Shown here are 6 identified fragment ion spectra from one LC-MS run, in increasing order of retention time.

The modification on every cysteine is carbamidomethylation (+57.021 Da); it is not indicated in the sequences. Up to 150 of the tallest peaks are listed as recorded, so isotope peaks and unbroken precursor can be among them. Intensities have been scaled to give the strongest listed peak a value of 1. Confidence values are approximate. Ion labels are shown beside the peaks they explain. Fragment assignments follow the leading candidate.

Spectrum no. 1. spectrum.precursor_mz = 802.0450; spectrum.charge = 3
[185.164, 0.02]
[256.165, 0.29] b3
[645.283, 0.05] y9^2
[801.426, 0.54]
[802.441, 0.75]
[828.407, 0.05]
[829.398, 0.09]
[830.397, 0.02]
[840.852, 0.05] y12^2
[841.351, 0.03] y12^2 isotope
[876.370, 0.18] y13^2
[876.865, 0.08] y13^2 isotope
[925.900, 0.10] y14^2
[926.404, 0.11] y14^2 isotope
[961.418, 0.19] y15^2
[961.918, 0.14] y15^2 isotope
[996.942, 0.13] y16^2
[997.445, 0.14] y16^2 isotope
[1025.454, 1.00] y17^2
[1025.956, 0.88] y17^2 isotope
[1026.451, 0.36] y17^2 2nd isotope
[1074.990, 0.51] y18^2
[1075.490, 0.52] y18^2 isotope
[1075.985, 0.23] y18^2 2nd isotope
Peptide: AAIVGAAVAFEDREYFEETCR
Match probability: 90%

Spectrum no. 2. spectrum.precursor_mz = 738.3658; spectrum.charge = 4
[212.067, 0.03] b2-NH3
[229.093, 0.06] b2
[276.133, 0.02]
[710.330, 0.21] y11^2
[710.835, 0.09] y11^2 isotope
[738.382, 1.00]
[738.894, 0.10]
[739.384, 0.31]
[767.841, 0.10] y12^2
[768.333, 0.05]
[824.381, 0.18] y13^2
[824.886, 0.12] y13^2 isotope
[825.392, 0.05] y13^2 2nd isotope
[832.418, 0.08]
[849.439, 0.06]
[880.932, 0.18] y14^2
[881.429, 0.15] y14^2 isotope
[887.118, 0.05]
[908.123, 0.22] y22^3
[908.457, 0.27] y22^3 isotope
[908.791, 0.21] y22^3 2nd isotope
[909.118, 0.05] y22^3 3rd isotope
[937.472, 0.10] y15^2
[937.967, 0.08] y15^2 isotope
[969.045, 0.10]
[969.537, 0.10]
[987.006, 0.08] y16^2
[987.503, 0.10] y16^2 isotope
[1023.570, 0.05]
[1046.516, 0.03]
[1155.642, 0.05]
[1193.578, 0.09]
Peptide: NNPECHLIVLLIDERPEEVTEM(ox)QR
Match probability: 90%

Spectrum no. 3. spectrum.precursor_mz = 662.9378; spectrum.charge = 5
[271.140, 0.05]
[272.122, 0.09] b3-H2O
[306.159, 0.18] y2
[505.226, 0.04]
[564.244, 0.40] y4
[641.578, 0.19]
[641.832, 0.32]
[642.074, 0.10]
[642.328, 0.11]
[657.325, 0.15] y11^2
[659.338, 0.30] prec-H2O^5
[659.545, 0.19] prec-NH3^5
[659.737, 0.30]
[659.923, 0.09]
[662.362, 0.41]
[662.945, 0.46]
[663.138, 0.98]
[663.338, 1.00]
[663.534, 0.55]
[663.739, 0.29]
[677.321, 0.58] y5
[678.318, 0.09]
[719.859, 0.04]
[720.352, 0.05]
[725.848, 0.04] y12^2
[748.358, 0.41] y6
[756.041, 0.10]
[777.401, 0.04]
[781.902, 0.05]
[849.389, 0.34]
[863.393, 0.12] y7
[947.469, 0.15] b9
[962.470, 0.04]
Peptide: STTLKEASEVTNKEGTLAHTLVHDALEEMR
Match probability: 90%
Probable co-eluting peptide: AAQLAELEVTITATAGDEGK (3+), giving 271.14 b3, 505.23 y5, 849.39 y9, 962.47 y10

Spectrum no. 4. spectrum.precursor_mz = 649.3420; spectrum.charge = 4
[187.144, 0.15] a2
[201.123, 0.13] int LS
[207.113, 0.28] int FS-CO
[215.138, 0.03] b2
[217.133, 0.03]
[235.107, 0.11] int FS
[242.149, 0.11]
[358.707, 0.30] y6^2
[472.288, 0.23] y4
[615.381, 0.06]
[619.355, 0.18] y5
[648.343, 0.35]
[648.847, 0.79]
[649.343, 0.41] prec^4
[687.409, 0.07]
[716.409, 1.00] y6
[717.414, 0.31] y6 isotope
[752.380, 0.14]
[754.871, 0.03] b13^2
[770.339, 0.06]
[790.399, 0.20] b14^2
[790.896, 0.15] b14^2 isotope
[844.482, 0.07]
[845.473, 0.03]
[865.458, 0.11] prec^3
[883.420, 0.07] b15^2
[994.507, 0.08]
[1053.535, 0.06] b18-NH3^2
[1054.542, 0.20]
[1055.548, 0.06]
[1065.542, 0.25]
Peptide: TLSLKNWHVDEQGAWLPFSIPR
Match probability: 90%

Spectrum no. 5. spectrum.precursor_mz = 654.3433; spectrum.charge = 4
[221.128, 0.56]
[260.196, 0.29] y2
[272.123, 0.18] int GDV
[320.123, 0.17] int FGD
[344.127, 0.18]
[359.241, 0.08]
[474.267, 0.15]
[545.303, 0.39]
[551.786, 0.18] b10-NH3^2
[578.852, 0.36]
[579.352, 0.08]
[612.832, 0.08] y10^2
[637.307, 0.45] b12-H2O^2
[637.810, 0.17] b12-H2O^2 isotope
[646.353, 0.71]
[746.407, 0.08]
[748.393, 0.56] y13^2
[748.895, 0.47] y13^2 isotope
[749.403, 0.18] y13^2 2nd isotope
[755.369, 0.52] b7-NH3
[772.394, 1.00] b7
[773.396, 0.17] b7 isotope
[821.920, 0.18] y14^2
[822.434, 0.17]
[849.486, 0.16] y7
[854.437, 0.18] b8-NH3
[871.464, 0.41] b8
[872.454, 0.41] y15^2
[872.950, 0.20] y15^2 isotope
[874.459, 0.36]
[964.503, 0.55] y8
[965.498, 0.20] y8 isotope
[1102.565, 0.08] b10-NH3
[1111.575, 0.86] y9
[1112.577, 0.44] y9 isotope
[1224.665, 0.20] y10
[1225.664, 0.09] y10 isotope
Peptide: QTDRGTLVTFGDVLFDFNKAELK
Match probability: 90%

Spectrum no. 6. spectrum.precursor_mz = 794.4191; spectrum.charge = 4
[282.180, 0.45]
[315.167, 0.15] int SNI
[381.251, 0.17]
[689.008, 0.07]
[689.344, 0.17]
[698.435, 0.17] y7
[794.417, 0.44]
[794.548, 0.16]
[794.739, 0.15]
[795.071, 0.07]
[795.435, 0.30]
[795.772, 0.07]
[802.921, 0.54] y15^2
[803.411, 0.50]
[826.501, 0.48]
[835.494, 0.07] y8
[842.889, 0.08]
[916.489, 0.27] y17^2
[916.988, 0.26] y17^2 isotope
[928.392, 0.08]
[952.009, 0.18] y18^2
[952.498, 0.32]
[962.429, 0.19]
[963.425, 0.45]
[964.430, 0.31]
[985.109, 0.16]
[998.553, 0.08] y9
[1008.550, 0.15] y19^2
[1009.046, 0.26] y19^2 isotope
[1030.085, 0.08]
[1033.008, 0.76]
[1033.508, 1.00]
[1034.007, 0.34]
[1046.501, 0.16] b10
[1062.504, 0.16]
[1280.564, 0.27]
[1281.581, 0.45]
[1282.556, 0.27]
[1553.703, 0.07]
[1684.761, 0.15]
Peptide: ATSNICTAQVLLANIASMFAVYHGPAGLKR
Match probability: 90%

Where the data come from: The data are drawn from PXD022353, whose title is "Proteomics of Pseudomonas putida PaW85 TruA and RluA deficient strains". The biological source of the sample is Pseudomonas putida KT2440. Recorded for this sample: strain: PaW85 (KT2440 isogenic); material: whole cells; genotype: truA deletion; medium: M9 glucose + casamino acids; time: mid-log phase. The digestion used trypsin. The peptides were measured on LTQ Orbitrap XL.